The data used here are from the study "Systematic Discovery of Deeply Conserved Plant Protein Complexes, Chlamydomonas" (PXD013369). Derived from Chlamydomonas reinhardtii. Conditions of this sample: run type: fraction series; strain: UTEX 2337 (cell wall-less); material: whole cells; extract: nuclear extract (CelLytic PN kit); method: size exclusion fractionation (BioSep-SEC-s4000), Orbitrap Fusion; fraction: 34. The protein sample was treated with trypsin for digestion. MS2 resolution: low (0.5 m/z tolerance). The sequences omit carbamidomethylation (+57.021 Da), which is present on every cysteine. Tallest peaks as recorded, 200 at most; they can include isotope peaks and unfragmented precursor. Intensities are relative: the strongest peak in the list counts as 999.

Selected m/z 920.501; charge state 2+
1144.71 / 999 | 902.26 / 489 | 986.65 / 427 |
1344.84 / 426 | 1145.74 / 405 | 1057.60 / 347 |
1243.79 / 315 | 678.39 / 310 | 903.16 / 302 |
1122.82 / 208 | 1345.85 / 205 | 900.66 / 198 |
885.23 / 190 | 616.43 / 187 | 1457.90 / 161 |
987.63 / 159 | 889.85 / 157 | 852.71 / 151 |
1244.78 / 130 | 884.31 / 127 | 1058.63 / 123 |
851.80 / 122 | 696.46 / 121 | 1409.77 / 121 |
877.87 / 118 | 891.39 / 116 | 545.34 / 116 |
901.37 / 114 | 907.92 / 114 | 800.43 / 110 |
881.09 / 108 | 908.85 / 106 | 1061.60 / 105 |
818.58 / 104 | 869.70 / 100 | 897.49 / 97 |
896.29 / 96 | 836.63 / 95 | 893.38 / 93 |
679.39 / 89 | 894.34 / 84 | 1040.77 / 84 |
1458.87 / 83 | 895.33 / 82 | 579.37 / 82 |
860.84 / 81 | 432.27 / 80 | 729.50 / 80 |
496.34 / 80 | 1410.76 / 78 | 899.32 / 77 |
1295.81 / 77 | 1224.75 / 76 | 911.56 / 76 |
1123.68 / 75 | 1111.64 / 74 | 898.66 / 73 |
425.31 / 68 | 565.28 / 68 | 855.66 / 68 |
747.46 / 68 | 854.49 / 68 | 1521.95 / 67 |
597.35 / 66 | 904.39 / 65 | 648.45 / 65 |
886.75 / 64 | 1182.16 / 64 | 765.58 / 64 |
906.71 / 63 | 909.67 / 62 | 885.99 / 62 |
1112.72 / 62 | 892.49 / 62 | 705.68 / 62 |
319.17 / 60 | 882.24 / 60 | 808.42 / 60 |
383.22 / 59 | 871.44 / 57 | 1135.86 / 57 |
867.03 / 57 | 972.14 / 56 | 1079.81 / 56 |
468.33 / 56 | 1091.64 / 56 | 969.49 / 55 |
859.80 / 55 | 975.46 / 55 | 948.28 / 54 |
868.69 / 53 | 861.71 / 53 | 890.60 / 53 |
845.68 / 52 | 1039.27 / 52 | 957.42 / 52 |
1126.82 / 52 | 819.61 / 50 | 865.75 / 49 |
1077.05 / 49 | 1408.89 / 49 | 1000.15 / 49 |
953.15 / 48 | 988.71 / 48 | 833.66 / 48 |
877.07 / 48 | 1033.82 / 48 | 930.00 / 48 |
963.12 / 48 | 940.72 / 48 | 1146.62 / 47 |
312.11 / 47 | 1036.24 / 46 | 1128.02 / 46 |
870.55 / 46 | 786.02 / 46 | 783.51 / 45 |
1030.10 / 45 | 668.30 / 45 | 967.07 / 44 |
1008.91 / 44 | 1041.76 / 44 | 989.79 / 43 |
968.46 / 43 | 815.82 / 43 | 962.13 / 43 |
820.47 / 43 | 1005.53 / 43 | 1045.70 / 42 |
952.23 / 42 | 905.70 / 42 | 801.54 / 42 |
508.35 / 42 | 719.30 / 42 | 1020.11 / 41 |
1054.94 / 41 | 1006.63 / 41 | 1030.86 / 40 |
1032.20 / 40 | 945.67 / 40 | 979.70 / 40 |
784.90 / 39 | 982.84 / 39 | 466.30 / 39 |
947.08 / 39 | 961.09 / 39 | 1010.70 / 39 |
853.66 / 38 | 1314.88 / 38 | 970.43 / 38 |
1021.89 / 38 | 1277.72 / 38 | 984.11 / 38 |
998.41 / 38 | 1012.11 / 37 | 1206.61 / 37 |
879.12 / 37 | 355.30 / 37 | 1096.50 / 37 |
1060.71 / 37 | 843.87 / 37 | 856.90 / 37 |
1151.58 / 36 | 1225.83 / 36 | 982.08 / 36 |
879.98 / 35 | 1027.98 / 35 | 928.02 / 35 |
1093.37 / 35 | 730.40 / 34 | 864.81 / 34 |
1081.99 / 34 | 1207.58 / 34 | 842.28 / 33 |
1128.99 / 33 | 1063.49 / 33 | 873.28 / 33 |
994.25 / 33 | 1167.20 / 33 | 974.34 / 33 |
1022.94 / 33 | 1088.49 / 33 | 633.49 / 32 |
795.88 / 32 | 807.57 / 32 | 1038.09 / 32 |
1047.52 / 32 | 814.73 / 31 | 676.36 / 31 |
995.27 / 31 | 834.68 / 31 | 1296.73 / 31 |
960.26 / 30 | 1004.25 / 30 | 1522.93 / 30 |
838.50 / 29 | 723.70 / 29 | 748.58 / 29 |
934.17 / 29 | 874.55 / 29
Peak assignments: 319.17 (y_3 +DGK), 432.27 (y_4 +L), 545.34 (y_5 +L), 616.43 (y_6 +A), 729.50 (y_7 +L), 800.43 (y_8 +A), 986.65 (y_10 +AD), 1057.60 (y_11 +A), 1144.71 (y_12 +S), 1243.79 (y_13 +V), 1344.84 (y_14 +T), 1457.90 (y_15 +L), 885.23 (y_18²⁺ +PDV), 383.22 (b_4), 496.34 (b_5 +L), 597.35 (b_6 +T), 696.46 (b_7 +V), 854.49 (b_9 +SA), 1111.64 (b_12 +ADA), 1224.75 (b_13 +L), 1295.81 (b_14 +A), 1408.89 (b_15 +L), 1521.95 (b_16 +L), 579.37 (b_6-H2O), 678.39 (b_7-H2O), 765.58 (b_8-H2O), 1277.72 (b_14-H2O), 355.30 (a_4), 468.33 (a_5), 836.63 (y_17²⁺ or b_9-H2O), 897.49 (y_9-H2O or a_10), 679.39 (b_7-H2O 13C), 730.40 (y_7 13C), 801.54 (y_8 13C), 987.63 (y_10 13C), 1058.63 (y_11 13C), 1112.72 (b_12 13C), 1145.74 (y_12 13C), 1244.78 (y_13 13C), 1296.73 (b_14 13C), 1345.85 (y_14 13C), 1458.87 (y_15 13C), 1522.93 (b_16 13C)
Candidate peptides:
1. APDVLTVSAADALALLDGK [confident, 99%]
Intensity explained: 41%
Bonds covered: 13 of 18
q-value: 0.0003
Species: Chlamydomonas reinhardtii
Measured neutral mass: 1838.987 Da